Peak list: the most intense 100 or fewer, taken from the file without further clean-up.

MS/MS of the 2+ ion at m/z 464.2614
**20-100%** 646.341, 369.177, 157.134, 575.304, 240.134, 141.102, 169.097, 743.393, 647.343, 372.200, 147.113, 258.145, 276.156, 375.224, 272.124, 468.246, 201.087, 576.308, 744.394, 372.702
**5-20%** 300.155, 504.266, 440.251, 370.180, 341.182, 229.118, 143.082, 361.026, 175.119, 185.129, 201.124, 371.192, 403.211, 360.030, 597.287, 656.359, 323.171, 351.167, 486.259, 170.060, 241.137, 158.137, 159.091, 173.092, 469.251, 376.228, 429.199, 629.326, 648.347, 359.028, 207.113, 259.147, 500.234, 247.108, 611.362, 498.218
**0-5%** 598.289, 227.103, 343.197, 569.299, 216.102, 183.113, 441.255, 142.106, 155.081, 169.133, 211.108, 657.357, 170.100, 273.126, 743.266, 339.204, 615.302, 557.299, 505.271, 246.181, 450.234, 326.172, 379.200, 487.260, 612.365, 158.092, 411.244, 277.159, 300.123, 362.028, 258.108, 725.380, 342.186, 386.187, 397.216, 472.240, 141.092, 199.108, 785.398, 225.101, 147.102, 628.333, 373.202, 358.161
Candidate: ALPAAEVEK
How sure: 99%
Close rivals: nothing close
Molecular formula: C41H70N10O14; Error: +1.0 ppm; Intensity explained: 80%; Backbone bonds with an ion: 7 of 8; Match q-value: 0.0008; Species: Madurella mycetomatis; Precursor neutral mass: 926.508 Da
Fragment matches:
- y6, 646.341
- int(PAAE), 369.177
- a2, 157.134
- y5, 575.304
- int(PAA), 240.134
- int(PA-CO), 141.102
- int(PA), 169.097
- y7, 743.393
- y6 13C, 647.343
- y7^2, 372.200
- y1, 147.113
- y2-H2O, 258.145
- y2, 276.156
- y3, 375.224
- int(AAE), 272.124
- int(PAAEV), 468.246
- int(AE), 201.087
- y5 13C, 576.308
- y7 13C, 744.394
- y7^2 13C, 372.702
- int(AEV), 300.155
- y4, 504.266
- int(PAAE) 13C, 370.180
- int(EV), 229.118
- int(AA), 143.082
- b2, 185.129
- int(EV-CO), 201.124
- int(AAEV), 371.192
- int(PAAEVE), 597.287
- y4-H2O, 486.259
- int(PAA) 13C, 241.137
- a2 13C, 158.137
- int(AE-CO), 173.092
- int(PAAEV) 13C, 469.251
- y3 13C, 376.228
- int(AEVE), 429.199
- y6 13C2, 648.347
- y2-H2O 13C, 259.147
- int(PAAEVE) 13C, 598.289
- int(PA-CO) 13C, 142.106
- int(EV-H2O), 211.108
- int(PA) 13C, 170.100
- int(AAE) 13C, 273.126
- y4 13C, 505.271
- y4-H2O 13C, 487.260
- y2 13C, 277.159
- y7-H2O, 725.380
- y6-H2O, 628.333
- y7^2 13C2, 373.202
- int(EVE), 358.161

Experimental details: Species sampled: Madurella mycetomatis. Recorded for this sample: strain: MM55; material: mycelia; treatment: iron limitation; time: 7 days; medium: iron-deplete yeast nitrogen base with glucose and glutamine, pH 6.5; extract: SDS lysate, FASP tryptic digest. The proteins had been digested by trypsin. Peptides were fragmented with HCD and the spectra were recorded on Q Exactive.